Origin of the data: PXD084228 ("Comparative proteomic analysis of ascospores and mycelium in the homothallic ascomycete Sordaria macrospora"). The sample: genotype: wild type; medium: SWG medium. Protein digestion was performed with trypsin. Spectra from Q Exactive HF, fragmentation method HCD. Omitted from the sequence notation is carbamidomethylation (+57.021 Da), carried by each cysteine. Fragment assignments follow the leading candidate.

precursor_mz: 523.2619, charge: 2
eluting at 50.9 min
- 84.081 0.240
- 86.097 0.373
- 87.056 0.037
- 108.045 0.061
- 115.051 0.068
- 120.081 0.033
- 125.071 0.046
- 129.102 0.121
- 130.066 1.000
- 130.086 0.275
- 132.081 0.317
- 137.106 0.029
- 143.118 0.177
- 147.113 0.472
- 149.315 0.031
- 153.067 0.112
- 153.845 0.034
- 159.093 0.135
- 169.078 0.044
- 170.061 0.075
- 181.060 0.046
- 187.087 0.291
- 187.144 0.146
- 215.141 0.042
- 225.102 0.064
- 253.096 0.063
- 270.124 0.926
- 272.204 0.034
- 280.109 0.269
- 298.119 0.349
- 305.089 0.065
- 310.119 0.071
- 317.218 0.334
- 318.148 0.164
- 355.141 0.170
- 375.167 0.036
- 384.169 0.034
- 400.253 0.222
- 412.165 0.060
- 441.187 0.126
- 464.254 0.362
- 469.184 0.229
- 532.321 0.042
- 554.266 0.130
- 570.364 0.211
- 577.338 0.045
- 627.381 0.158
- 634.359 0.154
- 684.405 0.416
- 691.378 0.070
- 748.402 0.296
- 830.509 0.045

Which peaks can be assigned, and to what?
y1 +K 147.113 | y3 +GI 317.218 | y4 +M(ox) 464.254 | y5 +I 577.338 | y6 +G 634.359 | y7 +G 691.378 | y8 +G 748.402 | b2 +(pyro)-QW 298.119 | b3 +G 355.141 | b4 +G 412.165 | b5 +G 469.184 | y1-H2O 129.102 | y1-NH3 130.086 | y4-CH4SO 400.253 | y6-CH4SO 570.364 | y7-CH4SO 627.381 | y8-CH4SO 684.405 | b2-H2O 280.109 | a2 270.124 | a4 384.169 | a5 441.187 | internal GG-CO 87.056 | internal GG 115.051 | internal GIM(ox) 318.148 | internal GGIM(ox) 375.167 | immonium K-NH3 84.081 | immonium L/I 86.097 | immonium W 159.093

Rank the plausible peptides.
(pyro)-QWGGGIM(ox)GIK
Probability: 0.99
Runners-up: none found